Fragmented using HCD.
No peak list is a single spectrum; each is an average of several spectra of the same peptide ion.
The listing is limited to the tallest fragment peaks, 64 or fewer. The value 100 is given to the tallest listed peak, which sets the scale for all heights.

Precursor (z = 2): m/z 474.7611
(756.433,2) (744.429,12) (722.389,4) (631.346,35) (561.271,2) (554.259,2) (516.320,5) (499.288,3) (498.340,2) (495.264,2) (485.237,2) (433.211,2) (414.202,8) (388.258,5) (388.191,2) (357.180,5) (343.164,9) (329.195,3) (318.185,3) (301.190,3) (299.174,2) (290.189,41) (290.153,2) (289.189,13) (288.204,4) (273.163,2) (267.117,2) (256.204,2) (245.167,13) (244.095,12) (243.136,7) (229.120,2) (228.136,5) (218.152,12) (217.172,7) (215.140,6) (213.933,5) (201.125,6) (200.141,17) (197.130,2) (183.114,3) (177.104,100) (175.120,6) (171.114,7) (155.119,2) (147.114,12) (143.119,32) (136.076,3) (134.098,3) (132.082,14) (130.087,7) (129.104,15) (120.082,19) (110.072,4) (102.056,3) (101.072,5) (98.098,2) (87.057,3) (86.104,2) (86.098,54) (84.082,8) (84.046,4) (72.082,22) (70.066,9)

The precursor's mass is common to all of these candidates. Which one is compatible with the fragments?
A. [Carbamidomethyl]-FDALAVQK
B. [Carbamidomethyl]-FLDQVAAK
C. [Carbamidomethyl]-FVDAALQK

B, which is [Carbamidomethyl]-FLDQVAAK.

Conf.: near certain
Marked peaks: 177.104 = a1, 86.098 = L/I immonium, 290.189 = a2, 631.346 = y6, 143.119 = internal VA-CO, 72.082 = V immonium, 120.082 = F immonium, 200.141 = y2-H2O, 129.104 = y1-H2O, 289.189 = y3, 744.429 = y7, 244.095 = internal DQ, 218.152 = y2, 147.114 = y1, 343.164 = internal DQV, 414.202 = internal DQVA, 84.082 = K-NH3 immonium, 171.114 = internal VA, 130.087 = y1-NH3, 201.125 = y2-NH3, 228.136 = internal QV, 516.320 = y5, 101.072 = Q immonium, 357.180 = internal LDQ, 388.258 = y4, 84.046 = Q-NH3 immonium, 499.288 = y5-NH3, 318.185 = b2, 561.271 = b4, 299.174 = internal QVA, 229.120 = internal LD, 433.211 = b3